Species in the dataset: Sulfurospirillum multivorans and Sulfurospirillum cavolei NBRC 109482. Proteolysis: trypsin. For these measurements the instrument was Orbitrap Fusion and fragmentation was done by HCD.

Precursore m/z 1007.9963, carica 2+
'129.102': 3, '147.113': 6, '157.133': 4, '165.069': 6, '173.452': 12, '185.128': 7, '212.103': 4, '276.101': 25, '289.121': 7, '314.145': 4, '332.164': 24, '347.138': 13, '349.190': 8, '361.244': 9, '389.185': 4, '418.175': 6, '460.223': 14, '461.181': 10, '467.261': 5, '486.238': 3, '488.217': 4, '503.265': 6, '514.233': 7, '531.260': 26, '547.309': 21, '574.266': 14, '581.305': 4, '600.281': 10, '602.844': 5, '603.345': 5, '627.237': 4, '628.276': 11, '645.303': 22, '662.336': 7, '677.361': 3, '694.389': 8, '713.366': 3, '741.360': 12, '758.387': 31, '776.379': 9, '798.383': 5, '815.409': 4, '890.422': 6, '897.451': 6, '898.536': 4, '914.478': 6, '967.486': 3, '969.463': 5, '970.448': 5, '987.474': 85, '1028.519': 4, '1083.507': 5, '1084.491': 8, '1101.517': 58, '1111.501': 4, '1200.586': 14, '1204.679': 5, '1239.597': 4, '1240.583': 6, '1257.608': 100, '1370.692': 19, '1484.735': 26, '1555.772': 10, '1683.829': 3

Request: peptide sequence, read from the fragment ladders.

At charge 2+, a precursor m/z of 1007.9963 gives a neutral mass of 2013.978 Da.

For the y series, read from the C-terminus and start from water plus a proton (19.018):
y1 147.113: +128.095 = K
y3 361.244: +214.131 = possibly L/I + T
y ion 547.309: +186.065 = possibly W, or A + D, or E + G
y ion 662.336: +115.027 = D
y ion 776.379: +114.043 = N
y ion 890.422: +114.043 = N
y ion 987.474: +97.052 = P
y ion 1101.517: +114.043 = N
y ion 1200.586: +99.069 = V
y ion 1257.608: +57.022 = G
y ion 1370.692: +113.084 = L/I
y ion 1484.735: +114.043 = N
y ion 1555.772: +71.037 = A
y ion 1683.829: +128.057 = Q
Last y ion to MH+: 331.16 = a gap (residues unknown)

Starting from a proton (1.007), the b series reads from the N-terminus:
b2 185.128: +184.121 = possibly A + L/I
b3 332.164: +147.036 = M(+15.99)
b4 460.223: +128.059 = Q
b5 531.260: +71.037 = A
b6 645.303: +114.043 = N
b7 758.387: +113.084 = L/I
b8 815.409: +57.022 = G
b9 914.478: +99.069 = V
b10 1028.519: +114.041 = N

From these steps alone: <gap 184.121>M[Oxidation]QANLGVNPNND<gap 186.065><gap 214.131>K. L = Leu or Ile.

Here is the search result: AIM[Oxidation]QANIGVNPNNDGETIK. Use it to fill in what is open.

AI weighs 184.121, for the gap of 184.121.
GE weighs 186.064, for the gap of 186.065.
TI weighs 214.132, for the gap of 214.131.
The whole peptide comes to 2013.979 Da, against 2013.978 measured.

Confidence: 99%
Ions assigned: 129.102 = y1-H2O | 147.113 = y1 | 157.133 = a2 | 185.128 = b2 | 212.103 = internal NP | 276.101 = internal M[Oxidation]Q | 314.145 = internal QAN | 332.164 = b3 | 347.138 = internal M[Oxidation]QA | 361.244 = y3 | 389.185 = internal IM[Oxidation]Q | 460.223 = b4 | 461.181 = internal M[Oxidation]QAN | 467.261 = b5-CH4SO | 503.265 = a5 | 514.233 = b5-NH3 | 531.260 = b5 | 547.309 = y5 | 581.305 = b6-CH4SO | 627.237 = internal PNNDGE | 628.276 = b6-NH3 | 645.303 = b6 | 662.336 = y6 | 694.389 = b7-CH4SO | 741.360 = b7-NH3 | 758.387 = b7 | 776.379 = y7 | 798.383 = b8-NH3 | 815.409 = b8 | 890.422 = y8 | 897.451 = b9-NH3 | 914.478 = b9 | 969.463 = y9-H2O | 970.448 = y9-NH3 | 987.474 = y9 | 1028.519 = b10 | 1083.507 = y10-H2O | 1084.491 = y10-NH3 | 1101.517 = y10 | 1200.586 = y11 | 1240.583 = y12-NH3 | 1257.608 = y12 | 1370.692 = y13 | 1484.735 = y14 | 1555.772 = y15 | 1683.829 = y16